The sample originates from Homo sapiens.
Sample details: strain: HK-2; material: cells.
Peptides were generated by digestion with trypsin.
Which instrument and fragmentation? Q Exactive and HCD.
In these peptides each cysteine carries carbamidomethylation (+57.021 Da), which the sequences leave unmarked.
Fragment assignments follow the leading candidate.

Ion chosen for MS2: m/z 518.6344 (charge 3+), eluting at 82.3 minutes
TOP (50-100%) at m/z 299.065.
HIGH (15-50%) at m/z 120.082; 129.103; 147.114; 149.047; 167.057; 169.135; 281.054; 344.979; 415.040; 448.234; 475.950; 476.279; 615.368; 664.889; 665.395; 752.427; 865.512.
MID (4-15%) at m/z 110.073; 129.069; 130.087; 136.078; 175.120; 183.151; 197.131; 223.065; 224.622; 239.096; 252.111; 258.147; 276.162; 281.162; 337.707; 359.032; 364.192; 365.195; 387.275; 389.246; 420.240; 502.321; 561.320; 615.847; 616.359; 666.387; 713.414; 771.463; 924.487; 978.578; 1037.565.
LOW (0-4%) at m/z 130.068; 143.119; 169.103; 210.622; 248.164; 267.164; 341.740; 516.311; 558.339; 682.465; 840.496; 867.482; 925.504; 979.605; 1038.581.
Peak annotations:
  147.11 y(1)
  276.16 y(2)
  389.25 y(3)
  502.32 y(4)
  665.40 y(5)
  752.43 y(6)
  865.51 y(7)
  558.34 y(9)(2+)
  664.89 y(12)(2+)
  713.41 y(13)(2+)
  129.07 b(2)
  129.10 y(1)-18
  130.09 y(1)-17
  258.15 y(2)-18
  130.07 y(2)-17(2+)
  252.11 GGH internal
  364.19 LSY internal
  365.20 GGHI internal
  448.23 PVGGH internal
  561.32 PVGGHI internal
  110.07 imm(H)
  136.08 imm(Y)
Top candidate: GAPVGGHILSYLLEK
ID confidence: 0.99
Mods: none; Formula: C72H116N18O20; Calculated monoisotopic mass: 1552.8613 Da; Explained intensity: 37%; Backbone bonds with an ion: 10 of 14; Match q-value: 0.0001; Protein match: Unconventional myosin-Ic (MYO1C, O00159); Position in protein: 210-224; Organism: Homo sapiens; Order taken from the database: G1-A2, V4-G6, H7-I8